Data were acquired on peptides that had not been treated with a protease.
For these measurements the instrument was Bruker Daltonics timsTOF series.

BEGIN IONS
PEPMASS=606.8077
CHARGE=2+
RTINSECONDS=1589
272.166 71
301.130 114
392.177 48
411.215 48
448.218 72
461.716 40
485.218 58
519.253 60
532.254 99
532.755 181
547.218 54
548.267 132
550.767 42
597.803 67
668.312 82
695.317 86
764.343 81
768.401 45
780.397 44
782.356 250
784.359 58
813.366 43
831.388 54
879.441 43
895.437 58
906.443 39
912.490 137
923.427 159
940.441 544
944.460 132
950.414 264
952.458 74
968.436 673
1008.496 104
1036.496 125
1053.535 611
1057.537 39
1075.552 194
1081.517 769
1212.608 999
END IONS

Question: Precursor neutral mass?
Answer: 1211.601 Da, from (m/z − 1.00728) × 2.

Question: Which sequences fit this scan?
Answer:
* HYKHESWLL	almost certain

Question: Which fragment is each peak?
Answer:
* 1212.608 = precursor
* 1081.517 = b_8
* 968.436 = b_7
* 1053.535 = a_8
* 940.441 = a_7
* 950.414 = b_7-H2O
* 782.356 = b_6
* 1075.552 = y_8
* 532.755 = b_8-NH3++
* 912.490 = y_7
* 548.267 = b_4-H2O
* 301.130 = b_2
* 532.254 = b_8-H2O++
* 695.317 = b_5
* 764.343 = b_6-H2O
* 597.803 = precursor-H2O++
* 411.215 = b_3-H2O
* 1057.537 = y_8-H2O